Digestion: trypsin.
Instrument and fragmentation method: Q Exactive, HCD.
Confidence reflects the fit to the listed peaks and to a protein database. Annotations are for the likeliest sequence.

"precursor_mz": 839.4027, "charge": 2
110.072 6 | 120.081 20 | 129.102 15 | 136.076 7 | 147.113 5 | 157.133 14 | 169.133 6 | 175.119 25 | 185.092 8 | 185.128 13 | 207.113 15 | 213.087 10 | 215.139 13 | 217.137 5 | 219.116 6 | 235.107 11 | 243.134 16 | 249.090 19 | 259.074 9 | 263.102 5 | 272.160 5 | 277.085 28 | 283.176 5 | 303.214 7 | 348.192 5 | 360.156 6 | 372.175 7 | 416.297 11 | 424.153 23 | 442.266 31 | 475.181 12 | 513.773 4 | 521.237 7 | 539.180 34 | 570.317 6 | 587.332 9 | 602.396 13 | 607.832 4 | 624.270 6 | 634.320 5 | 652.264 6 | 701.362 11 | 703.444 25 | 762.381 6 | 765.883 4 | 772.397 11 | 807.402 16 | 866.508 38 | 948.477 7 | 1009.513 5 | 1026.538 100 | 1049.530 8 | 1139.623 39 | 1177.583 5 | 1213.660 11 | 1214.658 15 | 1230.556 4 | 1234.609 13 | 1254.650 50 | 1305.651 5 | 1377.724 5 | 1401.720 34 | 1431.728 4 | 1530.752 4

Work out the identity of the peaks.
* 175.119 = y1 +R
* 303.214 = y2 +K
* 416.297 = y3 +L
* 602.396 = y5 +SV
* 703.444 = y6 +T
* 866.508 = y7 +Y
* 1026.538 = y8 +C[Carbamidomethyl]
* 513.773 = y8^2+
* 1139.623 = y9 +I
* 570.317 = y9^2+
* 1254.650 = y10 +D
* 1401.720 = y11 +F
* 701.362 = y11^2+
* 1530.752 = y12 +E
* 765.883 = y12^2+
* 277.085 = b2 +M[Oxidation]E
* 424.153 = b3 +F
* 539.180 = b4 +D
* 652.264 = b5 +I
* 1009.513 = y8-NH3
* 213.087 = b2-CH4SO
* 259.074 = b2-H2O
* 360.156 = b3-CH4SO
* 475.181 = b4-CH4SO
* 249.090 = a2
* 624.270 = a5
* 807.402 = precursor-CH4SO^2+
* 235.107 = int. FD-CO
* 263.102 = int. FD
* 120.081 = Imm-F
* 136.076 = Imm-Y

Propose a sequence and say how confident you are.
{"M[Oxidation]EFDIC[Carbamidomethyl]YTSVLKR": "confident"}
Probably co-isolated: LEEAGGATSVQIEMNK, charge 2, m/z 838.91; its peaks: y1 147.113, b2 243.134, b3 372.175, y4 521.237, y5 634.320, y6 762.381, y8 948.477, y9 1049.530, y11 1177.583, y12 1234.609, y13 1305.651